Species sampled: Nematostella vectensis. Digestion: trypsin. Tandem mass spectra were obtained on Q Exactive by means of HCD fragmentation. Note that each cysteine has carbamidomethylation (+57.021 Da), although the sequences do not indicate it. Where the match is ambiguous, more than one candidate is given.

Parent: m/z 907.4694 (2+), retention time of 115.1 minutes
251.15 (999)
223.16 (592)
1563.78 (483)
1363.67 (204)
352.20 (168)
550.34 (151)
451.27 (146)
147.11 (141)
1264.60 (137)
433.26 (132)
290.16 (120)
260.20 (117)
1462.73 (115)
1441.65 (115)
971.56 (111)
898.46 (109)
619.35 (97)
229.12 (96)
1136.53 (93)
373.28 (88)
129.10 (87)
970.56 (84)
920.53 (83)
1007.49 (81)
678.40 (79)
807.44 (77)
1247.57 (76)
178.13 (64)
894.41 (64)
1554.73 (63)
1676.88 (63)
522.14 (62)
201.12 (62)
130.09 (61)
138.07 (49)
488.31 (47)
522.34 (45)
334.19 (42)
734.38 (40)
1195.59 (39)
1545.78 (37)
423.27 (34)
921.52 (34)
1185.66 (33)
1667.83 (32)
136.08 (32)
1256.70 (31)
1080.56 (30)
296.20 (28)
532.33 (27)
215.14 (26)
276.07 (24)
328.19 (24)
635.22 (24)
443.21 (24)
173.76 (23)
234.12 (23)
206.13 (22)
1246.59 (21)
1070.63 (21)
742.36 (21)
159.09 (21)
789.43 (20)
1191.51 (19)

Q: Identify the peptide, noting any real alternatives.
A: HLTVVQELCDMDLLK
Posterior probability: 99%

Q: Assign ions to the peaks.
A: 129.10 y1-18 | 130.09 y1-17 | 147.11 y1 | 201.12 int. TV | 215.14 int. LT | 223.16 a2 | 229.12 int. DL | 251.15 b2 | 260.20 y2 | 276.07 int. CD | 334.19 b3-18 | 352.20 b3 | 373.28 y3 | 423.27 a4 | 433.26 b4-18 | 451.27 b4 | 488.31 y4 | 522.14 int. CDMD | 522.34 a5 | 532.33 b5-18 | 550.34 b5 | 619.35 y5 | 678.40 b6 | 734.38 y6 | 789.43 b7-18 | 807.44 b7 | 894.41 y7 | 898.46 parent-18(2+) | 920.53 b8 | 1007.49 y8 | 1080.56 b9 | 1136.53 y9 | 1195.59 b10 | 1246.59 y10-18 | 1247.57 y10-17 | 1264.60 y10 | 1363.67 y11 | 1441.65 b12 | 1462.73 y12 | 1545.78 y13-18 | 1554.73 b13 | 1563.78 y13 | 1667.83 b14 | 1676.88 y14

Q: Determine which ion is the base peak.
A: m/z 251.15 corresponds to b2, i.e. the first 2 residues (HL), charge 1+.

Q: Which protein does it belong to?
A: Vitellogenin (NEMVEDRAFT_v1g205229, A7S177), residues 491 to 505.

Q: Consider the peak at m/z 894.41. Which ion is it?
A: Identity of m/z 894.41: y7 - the last 7 residues (CDMDLLK), charge 1+.

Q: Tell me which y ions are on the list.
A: y1, y2, y3, y4, y5, y6, y7, y8, y9, y10, y11, y12, y13 and y14.